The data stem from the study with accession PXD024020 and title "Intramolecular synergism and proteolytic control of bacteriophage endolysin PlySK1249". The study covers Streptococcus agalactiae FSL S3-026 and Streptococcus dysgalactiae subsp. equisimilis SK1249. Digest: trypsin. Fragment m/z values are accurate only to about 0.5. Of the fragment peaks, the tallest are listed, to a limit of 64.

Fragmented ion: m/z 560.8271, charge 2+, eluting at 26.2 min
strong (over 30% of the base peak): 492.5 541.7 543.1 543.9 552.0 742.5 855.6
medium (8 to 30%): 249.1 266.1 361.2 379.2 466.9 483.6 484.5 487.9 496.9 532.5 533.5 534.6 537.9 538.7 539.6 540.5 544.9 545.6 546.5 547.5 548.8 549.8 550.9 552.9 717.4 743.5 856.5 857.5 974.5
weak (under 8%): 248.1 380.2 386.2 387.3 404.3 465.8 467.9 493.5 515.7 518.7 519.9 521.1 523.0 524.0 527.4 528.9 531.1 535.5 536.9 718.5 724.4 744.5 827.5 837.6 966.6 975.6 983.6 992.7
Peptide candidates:
1. HQLPLKQEK - 0.99
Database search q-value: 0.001; Order not fixed by the main ion series: P4-L5, Q7-E8
Fragment matches: b2-H2O 248.1 | b2-NH3 249.1 | b2 266.1 | b3-H2O 361.2 | b3 379.2 | b3 iso1 380.2 | y3-H2O 386.2 | y3 404.3 | b8(2+) 487.9 | y8(2+) 492.5 | y4 532.5 | p-H2O(2+) 552.0 | b6 717.4 | b6 iso1 718.5 | y6-H2O 724.4 | y6 742.5 | y6 iso1 743.5 | b7-H2O 827.5 | y7-H2O 837.6 | y7 855.6 | y7 iso1 856.5 | y8-NH3 966.6 | b8 974.5 | b8 iso1 975.6 | y8 983.6